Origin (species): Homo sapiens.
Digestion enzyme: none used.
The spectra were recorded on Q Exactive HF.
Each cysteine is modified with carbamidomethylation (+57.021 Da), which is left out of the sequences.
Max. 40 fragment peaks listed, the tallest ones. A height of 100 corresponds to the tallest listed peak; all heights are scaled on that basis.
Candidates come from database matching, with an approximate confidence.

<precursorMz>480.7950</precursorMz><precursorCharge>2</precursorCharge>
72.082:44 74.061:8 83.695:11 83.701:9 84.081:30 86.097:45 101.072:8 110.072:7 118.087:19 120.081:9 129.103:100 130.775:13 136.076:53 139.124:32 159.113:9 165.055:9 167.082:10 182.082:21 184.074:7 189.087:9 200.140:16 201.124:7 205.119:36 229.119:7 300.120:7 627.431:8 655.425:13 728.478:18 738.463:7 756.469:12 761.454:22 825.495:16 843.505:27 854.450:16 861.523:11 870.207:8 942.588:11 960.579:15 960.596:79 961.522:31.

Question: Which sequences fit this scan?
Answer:
* AKVRTVTSV (confidence 0.98)

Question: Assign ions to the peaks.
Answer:
V immonium 72.082
T immonium 74.061
K-NH3 immonium 84.081
y1 118.087
b2 200.140
y2 205.119
a6 627.431
b6 655.425
a7 728.478
b7-H2O 738.463
b7 756.469
y7 761.454
b8-H2O 825.495
b8 843.505
prec 960.579